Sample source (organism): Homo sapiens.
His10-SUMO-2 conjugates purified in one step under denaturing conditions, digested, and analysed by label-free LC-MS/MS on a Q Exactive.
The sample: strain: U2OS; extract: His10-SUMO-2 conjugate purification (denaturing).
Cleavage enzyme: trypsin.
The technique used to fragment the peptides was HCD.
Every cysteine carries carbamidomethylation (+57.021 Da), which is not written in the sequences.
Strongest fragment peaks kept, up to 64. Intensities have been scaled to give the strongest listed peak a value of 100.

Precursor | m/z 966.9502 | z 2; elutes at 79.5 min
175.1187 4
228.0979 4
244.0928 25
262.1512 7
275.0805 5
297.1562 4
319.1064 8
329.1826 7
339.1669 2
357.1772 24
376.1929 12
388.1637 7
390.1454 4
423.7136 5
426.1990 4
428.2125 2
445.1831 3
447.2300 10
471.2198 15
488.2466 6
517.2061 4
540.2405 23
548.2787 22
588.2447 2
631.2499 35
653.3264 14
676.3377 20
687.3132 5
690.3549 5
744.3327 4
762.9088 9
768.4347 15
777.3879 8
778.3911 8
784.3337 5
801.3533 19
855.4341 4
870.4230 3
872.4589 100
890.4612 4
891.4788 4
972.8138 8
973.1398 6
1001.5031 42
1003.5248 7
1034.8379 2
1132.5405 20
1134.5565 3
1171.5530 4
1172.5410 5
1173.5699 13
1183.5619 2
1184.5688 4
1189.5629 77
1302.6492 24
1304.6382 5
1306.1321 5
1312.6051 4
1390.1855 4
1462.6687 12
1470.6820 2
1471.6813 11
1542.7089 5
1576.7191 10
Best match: (carb)-AELNCLGMEPVQTANSR [0.99]
PTMs: carbamylation on the N-terminus
Matched intensity: 71%
Bond coverage: 14 of 16
Source protein: Chromodomain-helicase-DNA-binding protein 8 (CHD8, Q9HCK8)
Residues: 2374-2390
Fragment assignments: 175.1187 -> y1; 244.0928 -> b2; 262.1512 -> y2; 275.0805 -> int NC; 329.1826 -> a3; 339.1669 -> b3-18; 357.1772 -> b3; 376.1929 -> y3; 388.1637 -> int LNC; 445.1831 -> int NCLG; 447.2300 -> y4; 471.2198 -> b4; 517.2061 -> int ELNC; 548.2787 -> y5; 631.2499 -> b5; 676.3377 -> y6; 744.3327 -> b6; 784.3337 -> b7-17; 801.3533 -> b7; 855.4341 -> y8-17; 872.4589 -> y8; 1001.5031 -> y9; 1132.5405 -> y10; 1171.5530 -> y11-18; 1172.5410 -> y11-17; 1189.5629 -> y11; 1302.6492 -> y12; 1462.6687 -> y13; 1576.7191 -> y14